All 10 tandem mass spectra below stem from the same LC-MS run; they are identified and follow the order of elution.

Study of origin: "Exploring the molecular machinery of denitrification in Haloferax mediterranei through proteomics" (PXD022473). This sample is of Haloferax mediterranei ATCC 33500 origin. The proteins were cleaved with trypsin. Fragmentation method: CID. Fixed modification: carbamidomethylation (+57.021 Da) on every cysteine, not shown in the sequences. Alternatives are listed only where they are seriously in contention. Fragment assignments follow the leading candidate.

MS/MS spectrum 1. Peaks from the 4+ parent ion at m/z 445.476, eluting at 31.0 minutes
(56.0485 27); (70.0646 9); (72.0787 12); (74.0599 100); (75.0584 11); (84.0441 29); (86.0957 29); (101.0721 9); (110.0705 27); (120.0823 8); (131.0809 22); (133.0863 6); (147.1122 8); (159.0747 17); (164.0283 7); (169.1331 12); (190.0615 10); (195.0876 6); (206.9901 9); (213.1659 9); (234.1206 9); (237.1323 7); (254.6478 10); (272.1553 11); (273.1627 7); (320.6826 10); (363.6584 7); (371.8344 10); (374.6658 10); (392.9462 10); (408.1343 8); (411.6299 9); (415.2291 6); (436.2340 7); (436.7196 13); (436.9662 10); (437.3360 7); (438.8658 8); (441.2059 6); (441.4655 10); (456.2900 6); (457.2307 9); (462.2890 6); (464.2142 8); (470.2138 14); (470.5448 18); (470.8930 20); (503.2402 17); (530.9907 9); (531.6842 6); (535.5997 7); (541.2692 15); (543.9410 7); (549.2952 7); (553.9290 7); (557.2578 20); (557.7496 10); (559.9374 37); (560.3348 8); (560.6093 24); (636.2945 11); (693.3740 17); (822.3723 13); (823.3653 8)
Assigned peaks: 70.06 -> immonium P, 72.08 -> immonium V, 74.06 -> a1, 84.04 -> immonium E-H2O, 86.10 -> immonium L/I, 110.07 -> immonium H, 120.08 -> immonium F, 131.08 -> a2, 159.07 -> b2, 195.09 -> internal GH, 237.13 -> internal VH, 254.65 -> b5^2, 272.16 -> b3, 371.83 -> y10^3, 374.67 -> y6-NH3^2, 441.21 -> p-NH3^4, 470.21 -> y13^3, 470.54 -> y13^3 isotope, 503.24 -> y14^3, 557.26 -> y10^2, 559.94 -> y16^3, 636.29 -> y12^2, 822.37 -> y7
Likeliest peptide: TGLVHSAPGHGQEDFAR
How sure: 90%
Also possible: none found
Protein: Isoleucine--tRNA ligase (ileS, M0J5W5)
Species: Haloferax mediterranei
Order not shown by the fragments: S6-A7, P8-H10, G11-R17

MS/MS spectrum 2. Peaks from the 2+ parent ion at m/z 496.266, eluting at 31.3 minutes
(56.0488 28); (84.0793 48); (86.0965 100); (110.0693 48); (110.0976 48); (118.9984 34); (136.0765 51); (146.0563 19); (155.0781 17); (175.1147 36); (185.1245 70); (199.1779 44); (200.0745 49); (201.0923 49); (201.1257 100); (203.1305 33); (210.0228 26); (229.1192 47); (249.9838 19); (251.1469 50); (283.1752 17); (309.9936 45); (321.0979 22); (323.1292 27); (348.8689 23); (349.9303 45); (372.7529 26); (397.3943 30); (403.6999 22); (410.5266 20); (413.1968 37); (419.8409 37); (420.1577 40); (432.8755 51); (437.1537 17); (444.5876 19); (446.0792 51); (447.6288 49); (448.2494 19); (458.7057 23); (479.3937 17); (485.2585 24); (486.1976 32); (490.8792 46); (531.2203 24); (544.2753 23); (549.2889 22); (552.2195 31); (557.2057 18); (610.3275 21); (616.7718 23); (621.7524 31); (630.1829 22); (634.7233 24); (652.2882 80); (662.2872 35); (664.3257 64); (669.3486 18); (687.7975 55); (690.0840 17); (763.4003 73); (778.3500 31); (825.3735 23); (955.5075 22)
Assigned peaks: 86.10 -> immonium L/I, 201.13 -> a2, 229.12 -> b2, 448.25 -> y4, 549.29 -> y5, 664.33 -> y6, 763.40 -> y7
Likeliest peptide: DIVDTSVSR
How sure: 90%
Also possible: none found
Protein: histidine kinase (atoS, I3RAY5)
Species: Haloferax mediterranei
Order not shown by the fragments: D1-I2, S6-R9

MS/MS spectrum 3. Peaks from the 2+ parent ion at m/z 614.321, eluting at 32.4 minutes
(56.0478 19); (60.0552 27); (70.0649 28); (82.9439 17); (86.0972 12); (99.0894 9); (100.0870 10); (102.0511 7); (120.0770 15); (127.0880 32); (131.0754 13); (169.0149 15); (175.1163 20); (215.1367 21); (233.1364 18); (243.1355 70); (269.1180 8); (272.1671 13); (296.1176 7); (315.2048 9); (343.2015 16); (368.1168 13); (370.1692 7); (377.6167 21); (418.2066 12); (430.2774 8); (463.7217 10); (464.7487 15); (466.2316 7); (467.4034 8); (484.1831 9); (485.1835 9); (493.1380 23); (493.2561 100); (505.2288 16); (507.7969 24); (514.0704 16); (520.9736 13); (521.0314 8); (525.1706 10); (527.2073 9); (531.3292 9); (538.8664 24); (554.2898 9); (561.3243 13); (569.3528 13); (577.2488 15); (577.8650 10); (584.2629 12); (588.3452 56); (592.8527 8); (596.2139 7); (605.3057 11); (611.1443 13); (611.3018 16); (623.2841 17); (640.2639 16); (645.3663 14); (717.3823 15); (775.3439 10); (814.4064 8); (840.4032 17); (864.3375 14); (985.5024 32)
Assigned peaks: 70.06 -> immonium P, 86.10 -> immonium L/I, 175.12 -> y1, 215.14 -> a2, 243.14 -> b2, 430.28 -> y4, 464.75 -> y9^2, 493.26 -> y10^2, 531.33 -> y5, 588.35 -> y6, 605.31 -> p-H2O^2, 717.38 -> y7, 814.41 -> y8-NH3, 985.50 -> y10
Likeliest peptide: IEGPNEGTAIAR
How sure: 99%
Also possible: none found
Protein: AAA family ATPase (spoVK, I3R831)
Species: Haloferax mediterranei
Order not shown by the fragments: I1-E2, P4-N5, A9-A11

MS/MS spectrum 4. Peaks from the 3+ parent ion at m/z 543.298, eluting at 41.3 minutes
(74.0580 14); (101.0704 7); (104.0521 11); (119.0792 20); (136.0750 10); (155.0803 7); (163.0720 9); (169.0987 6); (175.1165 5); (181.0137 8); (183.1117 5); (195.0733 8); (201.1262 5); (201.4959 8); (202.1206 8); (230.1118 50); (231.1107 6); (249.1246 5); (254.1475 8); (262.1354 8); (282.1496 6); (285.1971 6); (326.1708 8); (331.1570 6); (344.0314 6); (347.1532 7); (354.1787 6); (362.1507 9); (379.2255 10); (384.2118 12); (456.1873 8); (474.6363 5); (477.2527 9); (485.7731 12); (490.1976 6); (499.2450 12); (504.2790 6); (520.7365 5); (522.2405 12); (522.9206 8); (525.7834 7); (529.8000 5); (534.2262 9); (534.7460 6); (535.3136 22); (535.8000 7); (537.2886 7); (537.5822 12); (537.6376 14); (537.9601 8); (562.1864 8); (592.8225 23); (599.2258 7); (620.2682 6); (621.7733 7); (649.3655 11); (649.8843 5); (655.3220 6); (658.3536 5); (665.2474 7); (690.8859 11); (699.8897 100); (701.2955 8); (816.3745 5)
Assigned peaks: 101.07 -> immonium Q, 175.12 -> y1, 202.12 -> a2, 230.11 -> b2, 331.16 -> b3, 477.25 -> y8-NH3^2, 485.77 -> y8^2, 535.31 -> y9^2, 537.29 -> p-H2O^3, 592.82 -> y10^2, 649.37 -> y11^2, 658.35 -> b6, 690.89 -> y12-H2O^2, 699.89 -> y12^2
Likeliest peptide: TQTLDVPRQEAITR
How sure: 90%
Also possible: none found
Protein: Phosphoesterase (hflC, I3R2N0)
Species: Haloferax mediterranei
Order not shown by the fragments: T1-Q2, P7-T13

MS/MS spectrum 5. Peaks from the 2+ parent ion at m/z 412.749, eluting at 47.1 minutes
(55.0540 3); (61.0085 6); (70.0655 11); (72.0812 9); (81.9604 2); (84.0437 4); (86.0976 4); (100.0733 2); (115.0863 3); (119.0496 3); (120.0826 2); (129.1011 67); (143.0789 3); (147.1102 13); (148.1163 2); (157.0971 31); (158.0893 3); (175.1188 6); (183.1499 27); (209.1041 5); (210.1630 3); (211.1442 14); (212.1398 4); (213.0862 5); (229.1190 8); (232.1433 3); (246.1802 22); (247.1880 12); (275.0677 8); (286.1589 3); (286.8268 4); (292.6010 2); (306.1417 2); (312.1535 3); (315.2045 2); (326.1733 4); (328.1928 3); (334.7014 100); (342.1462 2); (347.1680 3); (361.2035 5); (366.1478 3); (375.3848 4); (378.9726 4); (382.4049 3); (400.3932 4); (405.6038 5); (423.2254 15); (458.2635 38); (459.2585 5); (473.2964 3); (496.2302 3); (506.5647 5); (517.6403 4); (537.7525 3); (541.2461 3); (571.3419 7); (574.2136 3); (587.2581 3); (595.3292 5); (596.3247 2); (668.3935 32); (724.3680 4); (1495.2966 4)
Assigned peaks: 70.07 -> immonium P, 72.08 -> immonium V, 86.10 -> immonium L/I, 129.10 -> a2, 147.11 -> y1, 157.10 -> b2, 183.15 -> internal PI-CO, 211.14 -> internal PI, 213.09 -> internal PD, 246.18 -> y2, 312.15 -> internal PDV, 334.70 -> y6^2, 361.20 -> y3, 458.26 -> y4, 571.34 -> y5, 668.39 -> y6
Likeliest peptide: GVPIPDVK
How sure: 99%
Also possible: none found
Protein: Small ribosomal subunit protein uS15 (rps15P, I3R3R6)
Species: Haloferax mediterranei
Order not shown by the fragments: G1-V2

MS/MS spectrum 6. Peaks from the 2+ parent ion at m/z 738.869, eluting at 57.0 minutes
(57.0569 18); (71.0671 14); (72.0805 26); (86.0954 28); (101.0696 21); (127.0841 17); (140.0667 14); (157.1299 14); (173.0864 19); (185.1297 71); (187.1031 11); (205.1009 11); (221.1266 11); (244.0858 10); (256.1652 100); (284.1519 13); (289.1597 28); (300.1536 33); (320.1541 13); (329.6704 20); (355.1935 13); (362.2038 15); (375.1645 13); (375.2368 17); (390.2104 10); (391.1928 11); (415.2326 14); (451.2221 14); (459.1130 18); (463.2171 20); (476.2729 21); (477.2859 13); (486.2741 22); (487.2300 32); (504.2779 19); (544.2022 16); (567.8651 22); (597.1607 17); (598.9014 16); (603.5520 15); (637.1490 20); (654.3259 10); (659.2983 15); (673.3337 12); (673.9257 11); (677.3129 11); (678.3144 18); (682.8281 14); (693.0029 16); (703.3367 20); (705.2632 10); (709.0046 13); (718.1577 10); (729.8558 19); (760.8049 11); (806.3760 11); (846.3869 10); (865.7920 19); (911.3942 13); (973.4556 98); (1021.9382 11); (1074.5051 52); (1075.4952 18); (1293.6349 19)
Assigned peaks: 86.10 -> immonium L/I, 101.07 -> immonium Q, 185.13 -> b2, 256.17 -> b3, 390.21 -> y3, 486.27 -> b5-H2O, 487.23 -> y8^2, 504.28 -> b5, 673.33 -> y12-H2O^2, 729.86 -> p-H2O^2, 973.46 -> y8, 1074.51 -> y9
Likeliest peptide: LAAFTPDEELSQR
How sure: 90%
Also possible: none found
Protein: NAD(P)-dependent oxidoreductase (galE10, I3RAA0)
Species: Haloferax mediterranei
Order not shown by the fragments: L1-A2, P6-L10, S11-R13

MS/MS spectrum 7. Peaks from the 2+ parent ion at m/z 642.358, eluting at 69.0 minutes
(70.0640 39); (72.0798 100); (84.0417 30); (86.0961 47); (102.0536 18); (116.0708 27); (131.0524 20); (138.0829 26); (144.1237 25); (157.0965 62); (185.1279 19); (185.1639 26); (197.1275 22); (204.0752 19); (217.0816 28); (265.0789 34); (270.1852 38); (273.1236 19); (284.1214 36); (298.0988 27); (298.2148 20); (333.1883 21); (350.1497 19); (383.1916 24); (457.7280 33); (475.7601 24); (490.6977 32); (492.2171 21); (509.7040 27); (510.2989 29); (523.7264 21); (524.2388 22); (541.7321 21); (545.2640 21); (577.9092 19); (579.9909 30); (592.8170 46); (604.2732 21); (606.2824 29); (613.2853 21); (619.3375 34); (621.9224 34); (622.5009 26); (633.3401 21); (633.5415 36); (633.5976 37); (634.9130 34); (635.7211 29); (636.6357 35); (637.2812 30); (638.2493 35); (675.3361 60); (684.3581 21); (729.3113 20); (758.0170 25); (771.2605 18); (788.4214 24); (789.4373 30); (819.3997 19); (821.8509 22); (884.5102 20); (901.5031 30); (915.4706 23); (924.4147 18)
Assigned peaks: 70.06 -> immonium P, 72.08 -> immonium V, 86.10 -> immonium L/I, 197.13 -> b2, 273.12 -> y2-NH3, 284.12 -> internal PDA, 383.19 -> b4, 592.82 -> y11^2, 633.34 -> p-H2O^2, 675.34 -> y6, 788.42 -> y7, 901.50 -> y8
Likeliest peptide: VPDALLALSNDR
How sure: 90%
Also possible: none found
Protein: 30S ribosomal protein S6--L-glutamate ligase (HFX_2828, I3R8E0)
Species: Haloferax mediterranei
Order not shown by the fragments: D3-A4, A7-R12

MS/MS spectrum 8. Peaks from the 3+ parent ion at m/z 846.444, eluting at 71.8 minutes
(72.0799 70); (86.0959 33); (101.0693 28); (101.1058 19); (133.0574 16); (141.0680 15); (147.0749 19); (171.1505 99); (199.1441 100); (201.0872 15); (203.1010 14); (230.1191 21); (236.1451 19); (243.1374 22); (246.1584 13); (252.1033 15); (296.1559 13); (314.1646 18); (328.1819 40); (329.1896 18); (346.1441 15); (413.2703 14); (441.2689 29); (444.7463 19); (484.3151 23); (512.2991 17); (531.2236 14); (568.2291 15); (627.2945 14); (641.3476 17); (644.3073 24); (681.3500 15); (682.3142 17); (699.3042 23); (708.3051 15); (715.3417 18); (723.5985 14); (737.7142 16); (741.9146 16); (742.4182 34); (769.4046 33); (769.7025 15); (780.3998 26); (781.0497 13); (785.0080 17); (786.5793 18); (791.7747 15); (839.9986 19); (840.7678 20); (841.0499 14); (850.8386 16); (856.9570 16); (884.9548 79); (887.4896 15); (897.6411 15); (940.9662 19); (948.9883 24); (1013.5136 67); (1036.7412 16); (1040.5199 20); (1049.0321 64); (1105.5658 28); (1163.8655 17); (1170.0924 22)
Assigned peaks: 72.08 -> immonium V, 86.10 -> immonium L/I, 101.07 -> immonium Q, 101.11 -> immonium K, 171.15 -> a2, 199.14 -> b2, 201.09 -> internal AE, 328.18 -> b3, 441.27 -> b4, 512.30 -> b5, 641.35 -> b6, 741.91 -> y14^2, 769.40 -> b7, 780.40 -> y22^3, 840.77 -> p-NH3^3, 884.95 -> y17^2, 887.49 -> y8, 948.99 -> y18^2, 1013.51 -> y19^2, 1040.52 -> y20-NH3^2, 1049.03 -> y20^2, 1105.57 -> y21^2, 1170.09 -> y22^2
Likeliest peptide: VVELAEQGNDPSQIGLALRDEGVK
How sure: 90%
Also possible: none found
Protein: Small ribosomal subunit protein uS15 (rps15P, I3R3R6)
Species: Haloferax mediterranei
Order not shown by the fragments: G8-D10, P11-L16, A17-K24

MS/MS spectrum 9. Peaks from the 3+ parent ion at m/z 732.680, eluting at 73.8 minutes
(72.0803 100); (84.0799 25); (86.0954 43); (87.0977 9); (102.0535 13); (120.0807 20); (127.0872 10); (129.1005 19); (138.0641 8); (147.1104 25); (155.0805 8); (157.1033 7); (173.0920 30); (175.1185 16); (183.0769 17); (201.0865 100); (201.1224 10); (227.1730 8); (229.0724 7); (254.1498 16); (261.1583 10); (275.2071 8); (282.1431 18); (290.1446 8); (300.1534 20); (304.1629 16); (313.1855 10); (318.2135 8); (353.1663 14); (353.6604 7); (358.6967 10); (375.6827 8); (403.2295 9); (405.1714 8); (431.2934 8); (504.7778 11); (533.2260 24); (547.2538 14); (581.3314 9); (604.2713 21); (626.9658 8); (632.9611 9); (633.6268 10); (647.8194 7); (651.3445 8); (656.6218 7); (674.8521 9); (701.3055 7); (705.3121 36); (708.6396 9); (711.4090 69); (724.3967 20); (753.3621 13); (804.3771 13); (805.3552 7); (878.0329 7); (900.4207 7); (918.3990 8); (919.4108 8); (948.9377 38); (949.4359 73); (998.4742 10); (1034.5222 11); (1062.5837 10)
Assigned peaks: 72.08 -> immonium V, 86.10 -> immonium L/I, 87.10 -> immonium L/I isotope, 102.05 -> a1, 173.09 -> a2, 175.12 -> y1, 183.08 -> b2-H2O, 201.09 -> b2, 201.12 -> internal TV, 282.14 -> b3-H2O, 290.14 -> y2, 300.15 -> b3, 353.17 -> y6^2, 405.17 -> y3, 533.23 -> y4, 604.27 -> y5, 632.96 -> y16^3, 705.31 -> y6, 804.38 -> y7, 900.42 -> y15^2, 919.41 -> y8, 948.94 -> y16^2, 949.44 -> y16^2 isotope, 998.47 -> y17^2
Likeliest peptide: EAVPDWHLTVEDVTAQDDR
How sure: 99%
Also possible: none found
Protein: Ester cyclase (HFX_2752, I3R869)
Species: Haloferax mediterranei
Order not shown by the fragments: E1-A2, D5-E11

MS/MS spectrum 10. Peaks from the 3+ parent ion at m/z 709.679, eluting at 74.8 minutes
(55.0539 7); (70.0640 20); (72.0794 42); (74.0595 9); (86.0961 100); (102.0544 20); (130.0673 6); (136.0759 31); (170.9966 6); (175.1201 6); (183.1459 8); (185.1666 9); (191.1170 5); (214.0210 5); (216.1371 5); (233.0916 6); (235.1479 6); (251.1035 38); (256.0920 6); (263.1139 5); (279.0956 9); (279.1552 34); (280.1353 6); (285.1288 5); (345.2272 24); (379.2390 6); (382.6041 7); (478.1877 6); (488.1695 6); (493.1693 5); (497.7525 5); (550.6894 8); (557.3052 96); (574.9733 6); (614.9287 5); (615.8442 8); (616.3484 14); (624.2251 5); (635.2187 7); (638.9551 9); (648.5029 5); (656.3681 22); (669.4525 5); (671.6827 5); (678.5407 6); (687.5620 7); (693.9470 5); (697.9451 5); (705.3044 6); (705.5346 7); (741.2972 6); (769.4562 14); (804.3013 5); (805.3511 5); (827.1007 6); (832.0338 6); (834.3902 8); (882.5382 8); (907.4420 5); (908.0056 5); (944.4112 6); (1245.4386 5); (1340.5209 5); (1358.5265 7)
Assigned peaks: 70.06 -> immonium P, 72.08 -> immonium V, 86.10 -> immonium L/I, 102.05 -> immonium E, 136.08 -> immonium Y, 175.12 -> y1, 251.10 -> a2, 279.10 -> b2, 279.16 -> y5^2, 345.23 -> y3, 557.31 -> y5, 656.37 -> y6, 769.46 -> y7, 882.54 -> y8, 1245.44 -> b11, 1340.52 -> b12-H2O, 1358.53 -> b12
Likeliest peptide: DYYSASEGNEEILVPDGLR
How sure: 90%
Also possible: none found
Order not shown by the fragments: D1-Y2, Y3-E11, P15-D16, G17-L18